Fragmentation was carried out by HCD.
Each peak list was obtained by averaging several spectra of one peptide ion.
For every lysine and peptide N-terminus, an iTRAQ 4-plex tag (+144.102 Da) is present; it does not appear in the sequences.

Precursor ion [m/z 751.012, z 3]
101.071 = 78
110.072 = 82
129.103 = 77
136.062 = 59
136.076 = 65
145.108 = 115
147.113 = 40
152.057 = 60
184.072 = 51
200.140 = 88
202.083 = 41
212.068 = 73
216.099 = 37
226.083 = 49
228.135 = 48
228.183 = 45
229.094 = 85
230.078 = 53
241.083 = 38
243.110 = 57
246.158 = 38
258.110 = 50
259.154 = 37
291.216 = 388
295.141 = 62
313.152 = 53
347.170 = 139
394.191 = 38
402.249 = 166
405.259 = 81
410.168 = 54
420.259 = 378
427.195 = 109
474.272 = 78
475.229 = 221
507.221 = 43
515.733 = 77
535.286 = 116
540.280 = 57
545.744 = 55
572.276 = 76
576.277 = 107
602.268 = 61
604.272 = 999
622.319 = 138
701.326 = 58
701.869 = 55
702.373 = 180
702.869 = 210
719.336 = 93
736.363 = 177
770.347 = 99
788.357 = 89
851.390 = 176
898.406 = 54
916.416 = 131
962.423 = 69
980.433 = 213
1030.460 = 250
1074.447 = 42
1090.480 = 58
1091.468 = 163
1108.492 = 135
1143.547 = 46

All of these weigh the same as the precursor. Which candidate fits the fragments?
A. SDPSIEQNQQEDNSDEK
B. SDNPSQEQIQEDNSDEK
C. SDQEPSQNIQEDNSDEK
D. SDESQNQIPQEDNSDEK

C - SDQEPSQNIQEDNSDEK. Per candidate, the matched b and y ions number 10 for A, 11 for B, 16 for C and 10 for D.

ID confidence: very strong, 99%
Annotation:
immonium Q	101.071
intact tag	145.108
int NS-H2O	184.072
int NI-CO	200.140
int NS	202.083
int SQ	216.099
int NI	228.135
int DN	230.078
int QN	243.110
int QE	258.110
y1	291.216
int PSQ-H2O	295.141
int PSQ	313.152
b2	347.170
y2-H2O	402.249
y2	420.259
int PSQN	427.195
b3	475.229
y3	535.286
int PSQNI	540.280
y8-H2O++	545.744
a4	576.277
b4	604.272
y4	622.319
b5	701.326
y5-NH3	719.336
y5	736.363
b6-H2O	770.347
b6	788.357
y6	851.390
b7-H2O	898.406
b7	916.416
y7-H2O	962.423
y7	980.433
b8	1030.460
y8-H2O	1090.480
y8-NH3	1091.468
y8	1108.492
b9	1143.547